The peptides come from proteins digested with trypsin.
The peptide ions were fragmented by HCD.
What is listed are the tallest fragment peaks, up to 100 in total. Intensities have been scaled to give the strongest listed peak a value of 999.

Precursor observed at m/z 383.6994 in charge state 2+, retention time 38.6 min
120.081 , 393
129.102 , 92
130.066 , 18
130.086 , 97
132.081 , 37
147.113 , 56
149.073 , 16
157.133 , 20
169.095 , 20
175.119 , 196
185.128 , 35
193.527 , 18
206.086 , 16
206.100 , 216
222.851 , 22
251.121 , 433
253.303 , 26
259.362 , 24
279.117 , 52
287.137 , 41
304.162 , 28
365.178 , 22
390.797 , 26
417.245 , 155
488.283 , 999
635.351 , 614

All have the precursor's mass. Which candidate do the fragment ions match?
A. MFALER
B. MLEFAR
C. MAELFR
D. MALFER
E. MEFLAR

MFALER, listed as A. b and y ions with a match: 6 for A, 2 for B, 2 for C, 3 for D and 2 for E.

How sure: 99%
Matched peaks: y1 (175.119), y2 (304.162), y3 (417.245), y4 (488.283), y5 (635.351), b2 (279.117), y2-NH3 (287.137), a2 (251.121), int. AL-CO (157.133), int. AL (185.128), immonium F (120.081)